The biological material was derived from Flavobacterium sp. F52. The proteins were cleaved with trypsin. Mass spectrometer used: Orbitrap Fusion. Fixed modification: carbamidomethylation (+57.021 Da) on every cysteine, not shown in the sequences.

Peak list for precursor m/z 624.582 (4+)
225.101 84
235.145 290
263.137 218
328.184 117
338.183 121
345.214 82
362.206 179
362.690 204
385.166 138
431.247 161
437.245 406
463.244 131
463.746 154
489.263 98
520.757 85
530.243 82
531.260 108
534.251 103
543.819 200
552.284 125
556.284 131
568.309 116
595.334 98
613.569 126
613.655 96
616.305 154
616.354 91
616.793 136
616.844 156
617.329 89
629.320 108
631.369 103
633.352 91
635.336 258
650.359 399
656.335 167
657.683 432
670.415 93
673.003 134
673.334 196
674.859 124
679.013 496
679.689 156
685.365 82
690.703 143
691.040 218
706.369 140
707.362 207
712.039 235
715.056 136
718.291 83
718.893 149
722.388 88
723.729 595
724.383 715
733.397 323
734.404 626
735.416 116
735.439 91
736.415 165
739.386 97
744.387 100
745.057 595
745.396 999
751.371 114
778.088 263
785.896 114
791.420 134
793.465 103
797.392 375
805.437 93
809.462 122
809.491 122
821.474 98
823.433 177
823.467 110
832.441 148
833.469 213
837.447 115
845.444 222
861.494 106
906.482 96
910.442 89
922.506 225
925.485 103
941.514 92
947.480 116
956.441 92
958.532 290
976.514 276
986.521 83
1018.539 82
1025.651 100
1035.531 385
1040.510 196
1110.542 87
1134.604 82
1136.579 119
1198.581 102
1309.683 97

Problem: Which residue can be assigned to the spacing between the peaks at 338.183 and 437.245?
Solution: Delta = 99.062; match: valine (V) (residue mass 99.068).

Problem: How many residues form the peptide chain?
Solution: 22 residues long.

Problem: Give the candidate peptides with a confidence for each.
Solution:
* YVVVPRPNSATISADKM(ox)NVVYR - 99%

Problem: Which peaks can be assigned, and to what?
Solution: a2 = 235.145 | b2 = 263.137 | y2 = 338.183 | b3 = 362.206 | y7-CH4SO++ = 431.247 | y3 = 437.245 | y7++ = 463.244 | y7++ 13C = 463.746 | y8++ = 520.757 | internal PRPNS = 552.284 | y9++ = 556.284 | y5 = 650.359 | y11++ = 656.335 | y18+++ = 679.013 | y19+++ = 712.039 | y6-CH4SO = 733.397 | y20+++ = 745.057 | y20+++ 13C = 745.396 | y21+++ = 778.088 | y14++ = 785.896 | b7-H2O = 793.465 | y6 = 797.392 | precursor+++ = 832.441 | y7-CH4SO = 861.494 | y7 = 925.485 | y8-CH4SO = 976.514 | y8 = 1040.510 | y10 = 1198.581
Looks chimeric with: ITSDVVEVYPK, charge 2, m/z 625.34; its peaks: y5 = 635.336 | y6 = 734.404 | y7 = 833.469 | y9 = 1035.531 | y10 = 1136.579